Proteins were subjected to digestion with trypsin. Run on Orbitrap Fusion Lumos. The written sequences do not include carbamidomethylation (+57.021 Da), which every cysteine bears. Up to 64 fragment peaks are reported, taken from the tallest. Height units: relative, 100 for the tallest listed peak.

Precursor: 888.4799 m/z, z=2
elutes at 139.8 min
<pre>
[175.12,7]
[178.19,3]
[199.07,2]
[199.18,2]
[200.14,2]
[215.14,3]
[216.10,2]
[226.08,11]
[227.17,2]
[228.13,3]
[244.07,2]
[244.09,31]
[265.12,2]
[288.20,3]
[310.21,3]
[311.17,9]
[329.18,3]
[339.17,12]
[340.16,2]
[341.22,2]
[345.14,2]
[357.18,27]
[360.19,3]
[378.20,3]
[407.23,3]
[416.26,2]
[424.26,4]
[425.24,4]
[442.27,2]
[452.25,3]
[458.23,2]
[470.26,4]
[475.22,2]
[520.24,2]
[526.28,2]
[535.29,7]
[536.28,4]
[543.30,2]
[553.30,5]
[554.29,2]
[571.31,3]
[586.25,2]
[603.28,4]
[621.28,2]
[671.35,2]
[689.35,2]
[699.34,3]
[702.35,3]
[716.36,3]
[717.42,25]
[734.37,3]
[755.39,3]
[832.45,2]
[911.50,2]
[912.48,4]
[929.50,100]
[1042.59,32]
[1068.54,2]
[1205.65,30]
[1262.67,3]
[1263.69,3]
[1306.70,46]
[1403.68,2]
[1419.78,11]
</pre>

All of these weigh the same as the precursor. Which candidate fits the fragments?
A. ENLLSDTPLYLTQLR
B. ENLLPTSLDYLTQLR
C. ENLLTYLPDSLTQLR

Final answer: C, ENLLTYLPDSLTQLR. Match counts for b and y ions: 8 for A, 9 for B and 15 for C.

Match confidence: 99%
Explained peaks: {"175.12": "y1", "199.18": "int LL-CO", "200.14": "int NL-CO", "215.14": "int LT", "216.10": "a2", "226.08": "b2-H2O", "227.17": "int LL", "228.13": "int NL", "244.09": "b2", "265.12": "int TY", "288.20": "y2", "329.18": "a3", "339.17": "b3-H2O", "341.22": "int NLL", "357.18": "b3", "360.19": "int LTY-H2O", "378.20": "int LTY", "416.26": "y3", "442.27": "a4", "452.25": "b4-H2O", "470.26": "b4", "553.30": "b5-H2O", "571.31": "b5", "716.36": "b6-H2O", "717.42": "y6", "734.37": "b6", "832.45": "y7", "911.50": "y8-H2O", "912.48": "y8-NH3", "929.50": "y8", "1042.59": "y9", "1205.65": "y10", "1306.70": "y11", "1419.78": "y12"}